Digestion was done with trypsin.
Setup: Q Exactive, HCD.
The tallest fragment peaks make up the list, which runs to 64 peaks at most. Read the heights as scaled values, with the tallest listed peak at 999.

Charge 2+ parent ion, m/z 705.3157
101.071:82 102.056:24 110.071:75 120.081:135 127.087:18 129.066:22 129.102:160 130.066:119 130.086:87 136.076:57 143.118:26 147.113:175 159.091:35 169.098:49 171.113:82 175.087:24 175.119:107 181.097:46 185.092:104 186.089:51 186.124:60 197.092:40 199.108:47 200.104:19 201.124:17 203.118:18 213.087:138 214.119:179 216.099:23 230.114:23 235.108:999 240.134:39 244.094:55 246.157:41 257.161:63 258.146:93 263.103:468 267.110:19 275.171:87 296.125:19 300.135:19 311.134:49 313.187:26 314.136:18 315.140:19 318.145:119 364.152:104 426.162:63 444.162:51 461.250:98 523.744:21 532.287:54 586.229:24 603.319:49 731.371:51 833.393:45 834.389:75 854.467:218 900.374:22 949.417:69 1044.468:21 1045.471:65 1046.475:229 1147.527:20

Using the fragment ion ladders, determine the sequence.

The precursor m/z of 705.3157 at charge 2+ translates to a neutral mass of 1408.617 Da.

Take water plus a proton (19.018) as the start and read the y series from the C-terminus:
y1 147.113: +128.095 = K
y2 275.171: +128.058 = Q
y3 461.250: +186.079 = W
y4 532.287: +71.037 = A
y5 603.319: +71.032 = A
y6 731.371: +128.052 = Q
y7 834.389: +103.018 = C
y8 949.417: +115.028 = D
y9 1046.475: +97.058 = P
y10 1147.527: +101.052 = T
From the last y ion up to MH+: 262.10 = a gap that could be D + F, or M + M

The b series is read from the N-terminus and starts from a proton (1.007):
b2 263.103: +262.096 = a gap that could be D + F, or M + M
b3 364.152: +101.049 = T

Putting the steps together: (262.096 Da)TPDCQAAWQK. This is not a full sequence.

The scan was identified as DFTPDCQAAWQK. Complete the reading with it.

262.096: DF, 262.095 by calculation
Whole peptide: calculated 1408.608 Da, measured 1408.617.

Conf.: confident
Annotation:
ion	m/z
a2	235.108
b2	263.103
y9	1046.475
y1	147.113
y1-18	129.102
int PD	213.087
imm F	120.081
b3	364.152
int PD-28	185.092
y3	461.250
y2-17	258.146
y1-17	130.086
y2	275.171
imm Q	101.071
int TP-28	171.113
y7	834.389
y8	949.417
y2-18	257.161
y4	532.287
y6	731.371
y5	603.319
int TP	199.108
int TP-18	181.097
imm W	159.091
int PDCQAA	586.229
y9(2+)	523.744
y10	1147.527
int TPD-18	296.125
int QA	200.104
int TPD	314.136